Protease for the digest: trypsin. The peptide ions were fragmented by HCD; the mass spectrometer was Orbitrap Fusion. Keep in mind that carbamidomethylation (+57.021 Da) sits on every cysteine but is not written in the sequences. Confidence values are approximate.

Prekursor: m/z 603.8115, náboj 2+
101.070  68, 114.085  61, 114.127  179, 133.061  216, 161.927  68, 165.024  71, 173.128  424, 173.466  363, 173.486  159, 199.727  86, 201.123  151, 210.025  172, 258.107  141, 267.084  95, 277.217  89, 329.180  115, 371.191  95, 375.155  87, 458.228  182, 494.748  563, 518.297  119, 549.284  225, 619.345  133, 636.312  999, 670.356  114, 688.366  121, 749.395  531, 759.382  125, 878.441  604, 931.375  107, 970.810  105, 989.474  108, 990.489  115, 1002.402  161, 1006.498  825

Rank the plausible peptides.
{"TVQEISTCIR": "confident"}

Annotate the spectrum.
636.31 (y5), 1006.50 (y8), 878.44 (y7), 494.75 (y8-H2O²⁺), 749.40 (y6), 173.13 (a2), 549.28 (y4), 458.23 (b4), 201.12 (b2), 258.11 (int(QE)), 759.38 (b7), 329.18 (b3), 989.47 (y8-NH3), 371.19 (int(QEI)), 101.07 (immonium Q)

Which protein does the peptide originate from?
Pyruvate decarboxylase (SJAG_04842, B6K7W8), residues 457 to 466; the same sequence is also encoded elsewhere (other genes: 1).

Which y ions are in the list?
y4, y5, y6, y7 and y8.

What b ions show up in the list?
b2, b3, b4 and b7.

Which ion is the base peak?
m/z 636.312 is labelled y5, which refers to the last 5 residues (STCIR), charge 1+.